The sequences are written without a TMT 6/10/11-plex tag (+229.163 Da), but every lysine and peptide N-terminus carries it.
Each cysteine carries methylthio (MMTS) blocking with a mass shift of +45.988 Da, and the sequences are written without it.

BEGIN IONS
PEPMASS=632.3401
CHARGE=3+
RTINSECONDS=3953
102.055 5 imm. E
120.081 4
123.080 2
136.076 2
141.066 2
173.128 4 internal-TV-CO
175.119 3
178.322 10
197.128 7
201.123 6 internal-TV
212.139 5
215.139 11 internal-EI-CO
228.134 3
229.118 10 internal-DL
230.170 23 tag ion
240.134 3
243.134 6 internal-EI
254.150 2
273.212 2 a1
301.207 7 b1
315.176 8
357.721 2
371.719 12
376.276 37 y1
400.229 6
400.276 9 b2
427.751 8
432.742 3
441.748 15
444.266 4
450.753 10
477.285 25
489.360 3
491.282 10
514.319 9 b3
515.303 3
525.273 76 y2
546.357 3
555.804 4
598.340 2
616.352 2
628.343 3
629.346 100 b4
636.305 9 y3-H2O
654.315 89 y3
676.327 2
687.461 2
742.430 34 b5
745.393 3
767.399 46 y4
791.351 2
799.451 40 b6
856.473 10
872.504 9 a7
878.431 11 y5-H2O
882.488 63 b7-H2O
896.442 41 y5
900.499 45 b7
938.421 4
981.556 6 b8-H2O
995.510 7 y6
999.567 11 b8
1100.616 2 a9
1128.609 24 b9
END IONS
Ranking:
- AVNDLGTVEIECK (very strong)
Modifications: only the fixed ones; Protein: Myosin-binding protein C, slow-type (Mybpc1, A0A571BEN1); Precursor neutral mass: 1893.998 Da; Order taken from the database: none

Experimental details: Species of origin: Mus musculus. Proteolytic enzyme: trypsin. Data were collected on Orbitrap Fusion Lumos.